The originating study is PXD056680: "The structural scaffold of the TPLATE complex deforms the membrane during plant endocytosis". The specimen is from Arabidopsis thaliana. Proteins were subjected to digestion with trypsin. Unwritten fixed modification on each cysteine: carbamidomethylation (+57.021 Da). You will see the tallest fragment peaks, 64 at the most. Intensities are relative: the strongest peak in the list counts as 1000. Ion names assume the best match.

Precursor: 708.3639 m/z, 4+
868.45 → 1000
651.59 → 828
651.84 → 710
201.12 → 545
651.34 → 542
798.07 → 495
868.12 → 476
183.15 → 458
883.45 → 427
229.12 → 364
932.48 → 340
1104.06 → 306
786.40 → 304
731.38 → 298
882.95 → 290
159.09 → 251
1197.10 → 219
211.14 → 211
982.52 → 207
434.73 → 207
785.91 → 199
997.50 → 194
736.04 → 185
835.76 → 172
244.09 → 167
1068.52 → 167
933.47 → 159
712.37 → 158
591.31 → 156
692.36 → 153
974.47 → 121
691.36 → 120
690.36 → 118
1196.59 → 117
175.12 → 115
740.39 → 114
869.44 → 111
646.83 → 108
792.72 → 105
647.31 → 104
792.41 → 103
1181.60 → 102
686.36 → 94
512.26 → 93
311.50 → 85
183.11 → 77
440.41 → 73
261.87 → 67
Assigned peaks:
ion	m/z
imm. W	159.09
y1	175.12
internal-PL-CO	183.15
a2	201.12
internal-PL	211.14
b2	229.12
internal-DQ	244.09
y7^2	434.73
y10^2	591.31
y11-H2O^2	646.83
y22^4	651.34
y22^4 M+1	651.59
y22^4 M+2	651.84
y12^2	712.37
y6	731.38
y19^3	736.04
y13^2	785.91
y13^2 M+1	786.40
y20^3	798.07
y21^3	835.76
y22^3	868.12
y7	868.45
y15^2	882.95
y15^2 M+1	883.45
y16^2	932.48
y8	997.50
y9	1068.52
y10	1181.60
y20^2	1196.59
Shortlist:
- VEPLWDQVVGHFLELAEHSNQNLR, 99%
Modified residues: none
Molecular formula: C127H192N36O38
Theoretical neutral mass: 2829.4198 Da
Precursor mass error: +2.4 ppm
Explained intensity: 80%
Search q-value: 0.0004
Precursor neutral mass: 2829.426 Da
Order not shown by the fragments: V1-E2, D6-V8, G10-H11, L13-E14, S19-L23